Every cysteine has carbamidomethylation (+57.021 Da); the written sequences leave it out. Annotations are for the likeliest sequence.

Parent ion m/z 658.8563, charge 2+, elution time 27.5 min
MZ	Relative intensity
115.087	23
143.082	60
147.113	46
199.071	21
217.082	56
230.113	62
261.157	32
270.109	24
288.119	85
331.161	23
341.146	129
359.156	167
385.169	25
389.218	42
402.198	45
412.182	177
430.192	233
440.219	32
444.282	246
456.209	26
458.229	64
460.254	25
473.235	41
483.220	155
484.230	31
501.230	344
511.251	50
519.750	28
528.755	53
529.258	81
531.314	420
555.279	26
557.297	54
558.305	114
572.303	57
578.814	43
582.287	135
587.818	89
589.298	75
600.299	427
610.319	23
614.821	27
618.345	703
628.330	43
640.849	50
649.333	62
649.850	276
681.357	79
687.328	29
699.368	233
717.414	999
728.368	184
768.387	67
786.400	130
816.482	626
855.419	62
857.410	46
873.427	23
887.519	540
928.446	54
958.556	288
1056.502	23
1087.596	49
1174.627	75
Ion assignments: 115.087 (a2+) | 143.082 (b2+) | 147.113 (y1+) | 199.071 (SE-H2O internal) | 217.082 (SE internal) | 230.113 (b3+) | 270.109 (ASE-H2O internal) | 288.119 (ASE internal) | 331.161 (a4+) | 341.146 (b4-H2O+) | 359.156 (b4+) | 402.198 (a5+) | 412.182 (b5-H2O+) | 430.192 (b5+) | 444.282 (y4+) | 473.235 (a6+) | 483.220 (b6-H2O+) | 501.230 (b6+) | 531.314 (y5+) | 572.303 (a7+) | 578.814 (y12-H2O++) | 582.287 (b7-H2O+) | 587.818 (y12++) | 600.299 (b7+) | 614.821 (y13-NH3++) | 618.345 (y6+) | 649.850 (parent-H2O++) | 681.357 (b8-H2O+) | 699.368 (b8+) | 717.414 (y7+) | 768.387 (b9-H2O+) | 786.400 (b9+) | 816.482 (y8+) | 855.419 (b10-H2O+) | 873.427 (b10+) | 887.519 (y9+) | 958.556 (y10+) | 1087.596 (y11+) | 1174.627 (y12+)
Candidate sequences:
- AASEAAVVSSPSLK, probability 99%
Formula: C56H97N15O21 | Precursor mass error: -0.2 ppm | Backbone bonds with an ion: 10 of 13 | Neutral mass: 1315.698 Da | Order not fixed by the main ion series: P11-L13

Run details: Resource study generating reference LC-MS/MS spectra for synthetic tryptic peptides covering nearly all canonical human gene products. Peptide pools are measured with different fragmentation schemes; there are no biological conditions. Sample details: run type: standard. Fragmented using HCD. These are synthetic peptides, not a digest.